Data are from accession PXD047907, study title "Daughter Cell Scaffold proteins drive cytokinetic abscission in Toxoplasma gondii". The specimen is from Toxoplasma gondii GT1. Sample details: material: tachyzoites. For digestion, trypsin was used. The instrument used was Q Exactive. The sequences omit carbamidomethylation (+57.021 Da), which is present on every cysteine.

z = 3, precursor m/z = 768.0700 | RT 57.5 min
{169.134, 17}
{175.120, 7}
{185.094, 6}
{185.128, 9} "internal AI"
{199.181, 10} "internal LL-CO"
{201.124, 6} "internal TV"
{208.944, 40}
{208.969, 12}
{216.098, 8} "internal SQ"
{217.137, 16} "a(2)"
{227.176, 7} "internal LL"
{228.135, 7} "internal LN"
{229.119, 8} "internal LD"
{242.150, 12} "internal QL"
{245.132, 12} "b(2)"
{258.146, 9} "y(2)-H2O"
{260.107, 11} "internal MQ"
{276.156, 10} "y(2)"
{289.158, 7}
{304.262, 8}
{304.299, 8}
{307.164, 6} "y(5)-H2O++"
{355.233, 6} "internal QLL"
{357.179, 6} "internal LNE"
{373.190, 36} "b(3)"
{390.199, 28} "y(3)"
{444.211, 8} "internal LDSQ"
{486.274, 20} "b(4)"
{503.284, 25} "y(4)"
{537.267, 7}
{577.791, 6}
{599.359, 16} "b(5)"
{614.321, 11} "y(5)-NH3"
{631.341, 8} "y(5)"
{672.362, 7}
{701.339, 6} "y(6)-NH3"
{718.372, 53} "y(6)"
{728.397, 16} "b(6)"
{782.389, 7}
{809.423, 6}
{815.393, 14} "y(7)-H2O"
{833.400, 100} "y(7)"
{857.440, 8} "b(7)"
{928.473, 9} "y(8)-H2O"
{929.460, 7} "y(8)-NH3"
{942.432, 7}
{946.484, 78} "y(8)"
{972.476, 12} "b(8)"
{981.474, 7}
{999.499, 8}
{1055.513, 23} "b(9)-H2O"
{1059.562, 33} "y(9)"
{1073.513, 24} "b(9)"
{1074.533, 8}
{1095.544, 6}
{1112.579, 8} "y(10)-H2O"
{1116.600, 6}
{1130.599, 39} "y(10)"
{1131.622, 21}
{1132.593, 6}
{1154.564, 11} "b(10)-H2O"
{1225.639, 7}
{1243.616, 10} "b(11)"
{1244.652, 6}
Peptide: LMQLLEEDTVAILDSQLNEK [confident, 99%]
Molecular formula: C99H168N24O36S; Calculated mass: 2301.1774 Da; Error: +4.7 ppm; Share of listed intensity explained: 77%; Bonds covered: 17 of 19; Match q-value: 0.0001; Measured neutral mass: 2301.188 Da; Order not shown by the fragments: L1-M2, E19-K20